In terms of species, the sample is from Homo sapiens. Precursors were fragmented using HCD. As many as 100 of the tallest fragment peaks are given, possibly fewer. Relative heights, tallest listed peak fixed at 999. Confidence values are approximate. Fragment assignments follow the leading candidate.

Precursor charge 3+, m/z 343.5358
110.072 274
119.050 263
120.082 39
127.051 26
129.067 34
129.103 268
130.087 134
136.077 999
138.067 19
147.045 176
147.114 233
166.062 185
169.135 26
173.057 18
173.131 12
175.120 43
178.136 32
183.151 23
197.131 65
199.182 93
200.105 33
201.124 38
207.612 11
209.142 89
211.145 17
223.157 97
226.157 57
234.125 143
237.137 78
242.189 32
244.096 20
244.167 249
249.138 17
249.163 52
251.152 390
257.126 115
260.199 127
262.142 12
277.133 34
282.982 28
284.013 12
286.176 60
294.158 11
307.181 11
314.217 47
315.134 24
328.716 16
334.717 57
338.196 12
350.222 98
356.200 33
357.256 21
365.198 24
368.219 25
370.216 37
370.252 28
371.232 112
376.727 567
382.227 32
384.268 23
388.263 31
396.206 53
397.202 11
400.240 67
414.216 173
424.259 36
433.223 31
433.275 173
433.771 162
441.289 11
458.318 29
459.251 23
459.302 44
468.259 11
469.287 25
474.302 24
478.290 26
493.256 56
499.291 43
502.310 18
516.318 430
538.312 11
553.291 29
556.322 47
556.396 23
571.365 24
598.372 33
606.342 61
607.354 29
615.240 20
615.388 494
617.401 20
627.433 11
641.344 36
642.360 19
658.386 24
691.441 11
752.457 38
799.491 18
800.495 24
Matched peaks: Imm-Y (136.077), y7^2 (376.727), y6 (615.388), y5 (516.318), internal IH (251.152), Imm-H (110.072), y1-18 (129.103), y1 (147.114), b3 (414.216), y1-17 (130.087), y2 (260.199), internal GAQ (257.126), y3-17 (371.232), internal IHV (350.222), internal IH-28 (223.157), internal HV-28 (209.142), internal HV (237.137), b3-18 (396.206), a2 (249.163), y5-17 (499.291), b6 (641.344), internal GA (129.067), internal AQ (200.105), y2-18 (242.189), internal HVGA (365.198), b3^2 (207.612), y4-18 (441.289), internal HVG (294.158)
Shortlist:
1. YIHVGAQLK [0.99]
Modifications: none
Molecular formula: C48H77N13O12
Matched intensity: 60%
Bonds covered: 6 of 8
Organism: Homo sapiens